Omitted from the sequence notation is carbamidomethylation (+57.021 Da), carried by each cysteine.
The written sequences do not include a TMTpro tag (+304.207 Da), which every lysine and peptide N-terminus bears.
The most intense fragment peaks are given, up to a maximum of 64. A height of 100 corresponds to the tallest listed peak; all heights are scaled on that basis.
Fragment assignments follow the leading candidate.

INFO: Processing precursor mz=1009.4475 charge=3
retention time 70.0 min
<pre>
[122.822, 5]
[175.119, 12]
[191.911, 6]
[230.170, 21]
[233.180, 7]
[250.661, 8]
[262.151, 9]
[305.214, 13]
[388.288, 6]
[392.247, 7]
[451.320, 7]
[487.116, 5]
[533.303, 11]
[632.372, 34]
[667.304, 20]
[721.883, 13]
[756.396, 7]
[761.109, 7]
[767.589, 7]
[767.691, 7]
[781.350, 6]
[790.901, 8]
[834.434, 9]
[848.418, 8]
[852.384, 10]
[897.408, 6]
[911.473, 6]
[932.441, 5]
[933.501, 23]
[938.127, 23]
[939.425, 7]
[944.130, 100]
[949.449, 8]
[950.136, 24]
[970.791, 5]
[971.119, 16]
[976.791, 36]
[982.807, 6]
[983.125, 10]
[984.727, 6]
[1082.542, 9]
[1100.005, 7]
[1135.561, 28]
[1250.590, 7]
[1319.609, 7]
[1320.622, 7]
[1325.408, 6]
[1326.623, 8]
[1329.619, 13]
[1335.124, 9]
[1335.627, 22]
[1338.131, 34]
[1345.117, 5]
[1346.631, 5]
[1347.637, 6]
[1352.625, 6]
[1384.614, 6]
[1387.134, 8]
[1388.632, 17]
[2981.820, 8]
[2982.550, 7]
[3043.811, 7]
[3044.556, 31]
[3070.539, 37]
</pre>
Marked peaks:
y1: 175.119
y2: 262.151
whole tag: 305.214
b1: 392.247
y5: 533.303
y6: 632.372
b3: 667.304
b8++: 721.883
b9-H3PO4++: 756.396
b4: 781.350
y8: 834.434
b5: 852.384
b11-H3PO4++: 897.408
y9: 933.501
b6: 939.425
parent-H3PO4+++: 976.791
y11: 1135.561
y12: 1250.590
y13-H3PO4: 1319.609
y13-H3PO4 13C: 1320.622
Call: SCDNASAKS(ph)S(ph)DSDVSDVSAISR (0.98)
Bonds covered: 14 of 21 | Taxon: Mus musculus | Measured neutral mass: 3025.321 Da

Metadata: In terms of species, the sample is from Mus musculus. The sample: material: whole brain; time: postnatal day 21; extract: phosphopeptide immunoaffinity enrichment. The protease used was trypsin. Which instrument and fragmentation? Orbitrap Fusion and HCD.